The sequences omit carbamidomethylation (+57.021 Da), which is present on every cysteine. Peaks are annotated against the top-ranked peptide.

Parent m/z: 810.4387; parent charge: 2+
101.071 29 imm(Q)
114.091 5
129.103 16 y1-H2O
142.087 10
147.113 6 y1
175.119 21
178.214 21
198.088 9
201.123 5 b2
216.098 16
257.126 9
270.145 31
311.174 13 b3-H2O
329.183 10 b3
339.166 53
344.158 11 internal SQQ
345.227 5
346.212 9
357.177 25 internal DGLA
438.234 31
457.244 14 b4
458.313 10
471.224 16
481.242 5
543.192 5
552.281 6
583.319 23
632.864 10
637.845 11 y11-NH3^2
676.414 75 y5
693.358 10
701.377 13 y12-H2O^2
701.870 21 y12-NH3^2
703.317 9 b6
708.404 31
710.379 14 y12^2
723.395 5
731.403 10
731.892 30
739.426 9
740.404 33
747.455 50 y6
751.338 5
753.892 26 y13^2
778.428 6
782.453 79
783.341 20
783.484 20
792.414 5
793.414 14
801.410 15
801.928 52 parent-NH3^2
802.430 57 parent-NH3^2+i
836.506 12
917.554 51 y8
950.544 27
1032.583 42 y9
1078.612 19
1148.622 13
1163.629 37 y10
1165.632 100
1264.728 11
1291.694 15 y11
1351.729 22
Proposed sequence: ISQQMDGLAPYRLK, high, 90%
Theoretical neutral mass: 1618.8501 Da
Backbone bonds with an ion: 9 of 13
Observed mass: 1618.863 Da
Residues the ladder does not order: G7-L8, P10-L13

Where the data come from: Synthetic tryptic peptides representing human proteins were made in pools of about 1,000 peptides and measured by LC-MS/MS. Runs differ by peptide pool and by fragmentation method (HCD, CID, ETD, EThCD), to build a spectral library for deep-learning spectrum prediction. Sample details: run type: standard; material: synthetic tryptic peptide pool. Instrument and fragmentation method: Orbitrap Fusion ETD, HCD. The sample consists of synthetic peptides.